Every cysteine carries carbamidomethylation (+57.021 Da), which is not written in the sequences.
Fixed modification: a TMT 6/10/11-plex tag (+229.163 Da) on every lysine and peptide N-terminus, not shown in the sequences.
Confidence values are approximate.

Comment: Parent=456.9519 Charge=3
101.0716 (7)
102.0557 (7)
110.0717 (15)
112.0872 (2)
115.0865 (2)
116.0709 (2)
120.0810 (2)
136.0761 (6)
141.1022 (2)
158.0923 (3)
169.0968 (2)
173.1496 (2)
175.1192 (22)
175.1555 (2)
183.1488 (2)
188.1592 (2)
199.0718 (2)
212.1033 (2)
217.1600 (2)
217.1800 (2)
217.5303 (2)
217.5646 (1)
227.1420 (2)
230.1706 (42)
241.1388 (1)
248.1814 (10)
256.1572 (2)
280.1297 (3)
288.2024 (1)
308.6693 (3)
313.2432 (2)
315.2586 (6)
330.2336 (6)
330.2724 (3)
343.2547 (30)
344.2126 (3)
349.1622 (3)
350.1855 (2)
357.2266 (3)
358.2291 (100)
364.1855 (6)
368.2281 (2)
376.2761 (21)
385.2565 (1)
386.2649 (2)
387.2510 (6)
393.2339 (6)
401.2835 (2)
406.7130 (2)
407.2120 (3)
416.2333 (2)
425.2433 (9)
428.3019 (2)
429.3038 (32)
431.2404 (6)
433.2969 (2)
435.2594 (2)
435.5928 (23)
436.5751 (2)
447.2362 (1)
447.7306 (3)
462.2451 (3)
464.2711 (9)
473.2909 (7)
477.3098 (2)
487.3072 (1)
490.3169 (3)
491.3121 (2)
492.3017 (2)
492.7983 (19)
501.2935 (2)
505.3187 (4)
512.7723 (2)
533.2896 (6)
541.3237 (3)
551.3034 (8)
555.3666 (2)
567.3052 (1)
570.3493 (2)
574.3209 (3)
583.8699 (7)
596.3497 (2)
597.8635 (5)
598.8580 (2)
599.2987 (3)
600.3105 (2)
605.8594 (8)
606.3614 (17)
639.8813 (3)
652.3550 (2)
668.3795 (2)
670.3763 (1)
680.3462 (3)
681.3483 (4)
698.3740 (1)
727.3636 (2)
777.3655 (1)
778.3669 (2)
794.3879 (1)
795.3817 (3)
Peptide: GEKPNPLR, probability 0.90
PTMs: only the fixed ones
Formula: C55[13C]8H107N15[15N]2O16
Monoisotopic mass: 1367.8291 Da
Precursor mass error: +3.5 ppm
Cleavages seen: 5 of 7
Source protein: Platelet-activating factor acetylhydrolase IB subunit alpha2 (Pafah1b2, O35264)
Protein positions: 143-150
Organism: Rattus norvegicus
Measured neutral mass: 1367.834 Da
Stretches of unproven order: G1-E2, P4-N5
Fragment annotation: y1 +R at 175.1192, y2 +L at 288.2024, y3 +P at 385.2565, y5 +PN at 596.3497, y6^2 +K at 477.3098, b2 +GE at 416.2333, b3^2 +K at 387.2510, b5^2 +PN at 492.7983, b6^2 +P at 541.3237, b7^2 +L at 597.8635, y1-NH3 at 158.0923, y3-NH3 at 368.2281, imm. E at 102.0557, imm. R-NH3 at 112.0872, cleaved tag at 230.1706

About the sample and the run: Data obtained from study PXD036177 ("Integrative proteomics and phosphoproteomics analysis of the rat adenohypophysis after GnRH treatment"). Source species: Rattus norvegicus. Sample details: material: adenohypophysis; multiplexed conditions: negative control and GnRH (gonadorelin) treated. For digestion, trypsin was used. Instrument = Q Exactive HF; fragmentation = HCD.